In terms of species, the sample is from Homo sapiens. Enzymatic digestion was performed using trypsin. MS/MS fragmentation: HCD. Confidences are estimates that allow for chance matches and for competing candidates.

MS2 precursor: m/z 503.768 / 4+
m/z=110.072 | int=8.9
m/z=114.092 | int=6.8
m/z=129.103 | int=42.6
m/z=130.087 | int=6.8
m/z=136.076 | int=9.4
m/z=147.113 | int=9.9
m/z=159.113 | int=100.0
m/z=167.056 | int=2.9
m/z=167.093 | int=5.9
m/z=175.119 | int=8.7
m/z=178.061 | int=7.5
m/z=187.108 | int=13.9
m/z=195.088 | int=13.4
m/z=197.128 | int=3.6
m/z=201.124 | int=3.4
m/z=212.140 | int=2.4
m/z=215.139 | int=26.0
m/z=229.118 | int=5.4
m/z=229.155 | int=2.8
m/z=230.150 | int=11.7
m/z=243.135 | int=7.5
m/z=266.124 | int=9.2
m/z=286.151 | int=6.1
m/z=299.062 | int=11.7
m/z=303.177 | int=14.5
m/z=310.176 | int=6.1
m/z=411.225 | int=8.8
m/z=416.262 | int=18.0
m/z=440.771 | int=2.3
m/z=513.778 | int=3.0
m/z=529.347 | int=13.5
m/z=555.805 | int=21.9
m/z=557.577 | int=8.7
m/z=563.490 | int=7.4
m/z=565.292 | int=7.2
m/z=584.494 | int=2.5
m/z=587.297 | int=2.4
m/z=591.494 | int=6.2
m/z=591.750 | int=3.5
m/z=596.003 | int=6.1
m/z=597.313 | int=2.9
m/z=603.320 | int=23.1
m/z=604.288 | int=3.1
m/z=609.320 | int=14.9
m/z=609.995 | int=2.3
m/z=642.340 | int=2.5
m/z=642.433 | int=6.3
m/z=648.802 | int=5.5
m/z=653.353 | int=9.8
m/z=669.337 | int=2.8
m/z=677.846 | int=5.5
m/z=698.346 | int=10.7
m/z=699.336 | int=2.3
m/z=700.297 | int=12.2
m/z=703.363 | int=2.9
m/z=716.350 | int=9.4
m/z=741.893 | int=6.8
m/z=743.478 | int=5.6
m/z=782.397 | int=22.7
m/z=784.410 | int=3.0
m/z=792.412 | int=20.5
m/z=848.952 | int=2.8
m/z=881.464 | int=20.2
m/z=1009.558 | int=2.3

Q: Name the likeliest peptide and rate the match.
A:
  SVEITKQ(+0.98)DTKVELETYK, probability 99%

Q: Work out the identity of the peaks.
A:
a2+: 159.113
y1-H2O+: 129.103
int IT: 215.139
y6+: 782.397
y9++: 555.805
y13++: 792.412
y7+: 881.464
y15+++: 609.320
b2+: 187.108
int TK: 230.150
y1+: 147.113
y5+: 653.353
Y immonium: 136.076
y3+: 411.225
int EI: 243.135
y1-NH3+: 130.087
y12++: 741.893
y2+: 310.176
y11++: 677.846
int VE: 229.118
int IT-H2O: 197.128
int VE-CO: 201.124
y14++: 848.952
y11-NH3++: 669.337
y16+++: 642.340
int TK-H2O: 212.140
y8+: 1009.558